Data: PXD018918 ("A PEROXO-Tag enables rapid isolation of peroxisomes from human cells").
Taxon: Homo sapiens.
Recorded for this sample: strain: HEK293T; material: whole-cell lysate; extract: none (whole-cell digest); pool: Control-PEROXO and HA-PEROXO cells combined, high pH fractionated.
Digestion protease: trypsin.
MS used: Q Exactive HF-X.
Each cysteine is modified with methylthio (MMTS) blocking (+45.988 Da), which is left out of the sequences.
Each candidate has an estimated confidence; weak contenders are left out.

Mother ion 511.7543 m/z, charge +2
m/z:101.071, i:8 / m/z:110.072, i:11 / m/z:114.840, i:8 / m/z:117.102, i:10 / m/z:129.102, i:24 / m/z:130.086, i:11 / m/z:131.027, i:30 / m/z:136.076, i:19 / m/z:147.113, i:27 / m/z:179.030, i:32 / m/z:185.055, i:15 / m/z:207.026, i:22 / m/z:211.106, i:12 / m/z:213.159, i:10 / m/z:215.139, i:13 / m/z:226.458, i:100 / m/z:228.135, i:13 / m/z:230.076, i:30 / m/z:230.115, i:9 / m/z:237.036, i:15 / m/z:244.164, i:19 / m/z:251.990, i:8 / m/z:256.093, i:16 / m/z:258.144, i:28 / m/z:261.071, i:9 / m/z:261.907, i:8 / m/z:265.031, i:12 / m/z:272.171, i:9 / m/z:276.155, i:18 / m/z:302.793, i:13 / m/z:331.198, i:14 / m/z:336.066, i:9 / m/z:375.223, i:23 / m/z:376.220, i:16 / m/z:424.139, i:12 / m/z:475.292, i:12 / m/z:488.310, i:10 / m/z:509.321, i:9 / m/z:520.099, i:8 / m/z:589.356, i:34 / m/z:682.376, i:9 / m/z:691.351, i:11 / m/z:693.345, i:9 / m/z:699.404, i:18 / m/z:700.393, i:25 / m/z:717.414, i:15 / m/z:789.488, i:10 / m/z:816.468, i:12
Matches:
1. GCVQTLVEK: very strong
Matched intensity: 36% | Cleavages seen: 7 of 8 | Species: Homo sapiens | Residues whose order the peaks leave open: G1-C2
Interpreted peaks: 101.071 [Imm-Q] | 129.102 [y1-H2O+] | 130.086 [y1-NH3+] | 147.113 [y1+] | 179.030 [a2+] | 207.026 [b2+] | 258.144 [y2-H2O+] | 276.155 [y2+] | 375.223 [y3+] | 488.310 [y4+] | 589.356 [y5+] | 699.404 [y6-H2O+] | 700.393 [y6-NH3+] | 717.414 [y6+]